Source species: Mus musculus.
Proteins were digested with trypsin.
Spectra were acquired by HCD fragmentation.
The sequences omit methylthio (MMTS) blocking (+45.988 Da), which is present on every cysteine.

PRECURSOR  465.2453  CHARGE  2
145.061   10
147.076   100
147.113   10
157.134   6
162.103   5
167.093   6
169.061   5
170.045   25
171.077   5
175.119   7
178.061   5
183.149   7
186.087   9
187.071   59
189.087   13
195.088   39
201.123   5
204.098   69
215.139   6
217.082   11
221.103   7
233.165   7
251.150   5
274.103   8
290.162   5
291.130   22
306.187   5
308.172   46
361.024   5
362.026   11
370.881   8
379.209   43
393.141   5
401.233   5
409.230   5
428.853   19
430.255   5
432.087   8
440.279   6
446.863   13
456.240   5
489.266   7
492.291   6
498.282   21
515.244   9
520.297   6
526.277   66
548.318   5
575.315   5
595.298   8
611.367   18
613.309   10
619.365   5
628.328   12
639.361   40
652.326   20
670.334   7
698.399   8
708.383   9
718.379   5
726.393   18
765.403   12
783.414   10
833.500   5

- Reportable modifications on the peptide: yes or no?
  No, none.

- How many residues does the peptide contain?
  Its length is 9 residues.

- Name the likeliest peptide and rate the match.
  GHLAFLSGQ, 99%

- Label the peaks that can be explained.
  y1 147.08, y2 204.10, b5 526.28, y2-NH3 187.07, b3 308.17, b4 379.21, b6 639.36, b2 195.09, y3 291.13, a5 498.28, b7 726.39, a6 611.37, b8-H2O 765.40, b8 783.41, int. SG 145.06, b7-H2O 708.38, y2-H2O 186.09, y3-NH3 274.10, a7 698.40, a2 167.09, y7-NH3 718.38, prec-H2O++ 456.24, int. HL 251.15, b3-H2O 290.16, int. LS 201.12

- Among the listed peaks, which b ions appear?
  b2, b3, b4, b5, b6, b7 and b8.

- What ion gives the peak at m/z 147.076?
  That's y1 at m/z 147.076, in other words the last residue (Q), charge 1+.

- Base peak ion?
  The peak at m/z 147.076 is y1: the last residue (Q), charge 1+.